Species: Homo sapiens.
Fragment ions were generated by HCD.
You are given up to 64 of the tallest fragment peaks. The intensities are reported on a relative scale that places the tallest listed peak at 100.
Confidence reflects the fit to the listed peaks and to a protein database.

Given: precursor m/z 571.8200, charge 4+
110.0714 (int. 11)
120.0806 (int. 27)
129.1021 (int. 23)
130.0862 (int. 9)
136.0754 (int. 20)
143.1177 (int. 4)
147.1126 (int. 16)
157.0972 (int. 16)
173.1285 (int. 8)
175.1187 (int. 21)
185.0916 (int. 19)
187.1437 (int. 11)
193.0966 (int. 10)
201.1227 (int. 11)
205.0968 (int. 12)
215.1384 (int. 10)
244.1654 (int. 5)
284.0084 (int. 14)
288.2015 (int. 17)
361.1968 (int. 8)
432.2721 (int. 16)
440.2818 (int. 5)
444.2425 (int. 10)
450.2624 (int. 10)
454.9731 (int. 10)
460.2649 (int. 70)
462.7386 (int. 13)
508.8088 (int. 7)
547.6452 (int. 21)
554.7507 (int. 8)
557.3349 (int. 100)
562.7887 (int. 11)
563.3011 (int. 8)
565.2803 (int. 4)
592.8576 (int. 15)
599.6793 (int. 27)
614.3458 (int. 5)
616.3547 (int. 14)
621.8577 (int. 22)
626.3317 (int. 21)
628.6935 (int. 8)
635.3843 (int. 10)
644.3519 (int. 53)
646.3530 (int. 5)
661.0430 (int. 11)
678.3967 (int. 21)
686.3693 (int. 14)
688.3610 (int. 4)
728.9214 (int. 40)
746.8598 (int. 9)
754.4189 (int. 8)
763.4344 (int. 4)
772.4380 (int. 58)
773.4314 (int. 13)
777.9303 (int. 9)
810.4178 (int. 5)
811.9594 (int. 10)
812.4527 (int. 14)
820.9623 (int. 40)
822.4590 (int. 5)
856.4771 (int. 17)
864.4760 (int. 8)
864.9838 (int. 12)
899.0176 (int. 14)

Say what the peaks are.
175.1187,y1+ +R
440.2818,y7++
508.8088,y8++ +H
557.3349,y9++ +P
621.8577,y10++ +E
678.3967,y11++ +L
728.9214,y12++ +T
772.4380,y13++ +S
820.9623,y14++ +P
547.6452,y14+++
864.4760,y15++ +S
661.0430,y18+++ +GVP
361.1968,b3+ +RFG
460.2649,b4+ +V
644.3519,b6+ +PS
763.4344,y13-H2O++
811.9594,y14-H2O++
812.4527,y14-NH3++
626.3317,b6-H2O+
810.4178,b8-H2O+
432.2721,a4+
616.3547,a6+
129.1021,int(GV-CO)
157.0972,int(GV)
185.0916,int(PS)
187.1437,int(TL-CO)
205.0968,int(FG)
215.1384,int(TL)
110.0714,imm. H
120.0806,imm. F
864.9838,y15++ 13C

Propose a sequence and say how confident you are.
RFGVPSPSTLEPHPRPLLQR
P(correct): 0.99

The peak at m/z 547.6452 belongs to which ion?
Peak at m/z 547.6452, assigned y14+++: the last 14 residues (PSTLEPHPRPLLQR), charge 3+.

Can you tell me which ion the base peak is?
The peak at m/z 557.3349 is assigned to y9++, which represents the last 9 residues (PHPRPLLQR), charge 2+.